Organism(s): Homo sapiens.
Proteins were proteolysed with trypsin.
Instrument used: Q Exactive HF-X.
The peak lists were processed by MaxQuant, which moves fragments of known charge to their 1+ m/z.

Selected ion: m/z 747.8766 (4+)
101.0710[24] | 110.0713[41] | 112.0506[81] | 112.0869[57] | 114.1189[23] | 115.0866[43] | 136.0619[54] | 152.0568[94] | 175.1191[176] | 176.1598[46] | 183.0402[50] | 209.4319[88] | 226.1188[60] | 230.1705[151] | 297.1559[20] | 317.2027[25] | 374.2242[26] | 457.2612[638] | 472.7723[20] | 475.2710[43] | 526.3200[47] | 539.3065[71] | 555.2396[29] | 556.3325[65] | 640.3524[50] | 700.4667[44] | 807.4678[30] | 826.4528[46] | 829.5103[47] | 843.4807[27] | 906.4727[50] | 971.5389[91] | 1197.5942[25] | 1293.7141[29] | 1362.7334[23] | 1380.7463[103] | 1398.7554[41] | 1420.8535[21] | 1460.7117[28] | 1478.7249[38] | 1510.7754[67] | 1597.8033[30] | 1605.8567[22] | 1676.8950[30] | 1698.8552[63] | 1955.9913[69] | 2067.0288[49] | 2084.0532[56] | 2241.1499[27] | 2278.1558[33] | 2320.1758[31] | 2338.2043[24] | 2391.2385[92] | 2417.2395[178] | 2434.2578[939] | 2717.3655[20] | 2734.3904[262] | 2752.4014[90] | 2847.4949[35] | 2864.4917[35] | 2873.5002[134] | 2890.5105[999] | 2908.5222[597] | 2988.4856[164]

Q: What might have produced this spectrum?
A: [TMT6plex]-SGT[Phospho]PPRQGSITSPQANEQSVTPQRR, probability 0.98

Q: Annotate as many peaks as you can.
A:
m/z 175.12: y1+
m/z 556.33: y4+
m/z 843.48: y7+
m/z 971.54: y8+
m/z 1510.78: y13+
m/z 1597.80: y14+
m/z 1698.86: y15+
m/z 906.47: y16++
m/z 1955.99: y18+
m/z 2084.05: y19+
m/z 2434.26: y22+
m/z 317.20: b1+
m/z 374.22: b2+
m/z 555.24: b3+
m/z 1478.72: b12+
m/z 539.31: y4-NH3+
m/z 640.35: y5-NH3+
m/z 826.45: y7-NH3+
m/z 1197.59: y10-NH3+
m/z 2067.03: y19-NH3+
m/z 2320.18: y21-NH3+
m/z 2417.24: y22-NH3+
m/z 457.26: b3-H3PO4+
m/z 807.47: b6-H3PO4+
m/z 1293.71: b11-H3PO4+
m/z 1380.75: b12-H3PO4+
m/z 1460.71: b12-H2O+
m/z 1605.86: b14-H3PO4+
m/z 1676.90: b15-H3PO4+
m/z 2988.49: p+
m/z 226.12: internal-PQ
m/z 297.16: internal-PQA
m/z 101.07: immonium Q
m/z 112.09: immonium R-NH3
m/z 230.17: tag ion

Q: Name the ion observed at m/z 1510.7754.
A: The ion y13+ accounts for m/z 1510.7754: the last 13 residues (PQANEQSVTPQRR), charge 1+.

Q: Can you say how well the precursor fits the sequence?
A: Compared with the calculated m/z (747.8767), the error amounts to -0.1 ppm.

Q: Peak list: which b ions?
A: b1, b2, b3 and b12.